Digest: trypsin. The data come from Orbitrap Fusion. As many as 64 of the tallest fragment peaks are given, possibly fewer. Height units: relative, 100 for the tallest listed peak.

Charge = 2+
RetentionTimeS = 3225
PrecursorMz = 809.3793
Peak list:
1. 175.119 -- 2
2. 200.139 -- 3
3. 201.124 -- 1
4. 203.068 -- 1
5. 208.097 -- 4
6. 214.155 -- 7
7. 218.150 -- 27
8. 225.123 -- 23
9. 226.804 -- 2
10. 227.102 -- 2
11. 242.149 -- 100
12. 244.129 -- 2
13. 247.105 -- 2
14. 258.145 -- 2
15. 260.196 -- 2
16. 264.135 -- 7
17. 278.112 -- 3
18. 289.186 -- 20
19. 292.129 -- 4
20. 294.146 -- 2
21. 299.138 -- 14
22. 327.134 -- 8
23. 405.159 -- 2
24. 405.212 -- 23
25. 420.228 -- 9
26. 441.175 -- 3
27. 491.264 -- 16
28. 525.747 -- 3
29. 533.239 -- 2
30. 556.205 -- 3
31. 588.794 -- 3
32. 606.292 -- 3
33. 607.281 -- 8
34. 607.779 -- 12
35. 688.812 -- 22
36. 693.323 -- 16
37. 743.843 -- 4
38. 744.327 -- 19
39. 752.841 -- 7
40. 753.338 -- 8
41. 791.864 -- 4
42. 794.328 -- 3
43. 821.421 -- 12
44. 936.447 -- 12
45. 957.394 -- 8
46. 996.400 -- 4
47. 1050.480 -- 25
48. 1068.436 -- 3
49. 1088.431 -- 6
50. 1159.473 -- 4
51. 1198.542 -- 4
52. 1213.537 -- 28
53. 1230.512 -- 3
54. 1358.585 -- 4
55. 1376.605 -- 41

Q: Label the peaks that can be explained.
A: {"218.150": "y2", "289.186": "y3", "420.228": "y4", "491.264": "y5", "606.292": "y6", "693.323": "y7", "821.421": "y8", "936.447": "y9", "1050.480": "y10", "525.747": "y10^2", "1213.537": "y11", "607.281": "y11^2", "1376.605": "y12", "688.812": "y12^2", "752.841": "y13^2", "242.149": "b2", "405.212": "b3", "1198.542": "b10", "200.139": "y2-18", "201.124": "y2-17", "1358.585": "y12-18", "743.843": "y13-18^2", "744.327": "y13-17^2", "225.123": "b2-17", "214.155": "a2", "203.068": "internal-SD", "244.129": "internal-DK", "264.135": "internal-QY-28", "278.112": "internal-YN", "292.129": "internal-QY", "299.138": "internal-YY-28", "327.134": "internal-YY", "441.175": "internal-YYN", "556.205": "internal-YYND", "753.338": "y13^2 13C"}

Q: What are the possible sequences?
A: IQYYNDKSDAMAAK
Confidence: confident

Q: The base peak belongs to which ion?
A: The ion b2 accounts for m/z 242.149: the first 2 residues (IQ), charge 1+.

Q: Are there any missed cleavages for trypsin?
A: 1 missed, following K7.

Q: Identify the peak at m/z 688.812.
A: The peak at m/z 688.812 is y12^2: the last 12 residues (YYNDKSDAMAAK), charge 2+.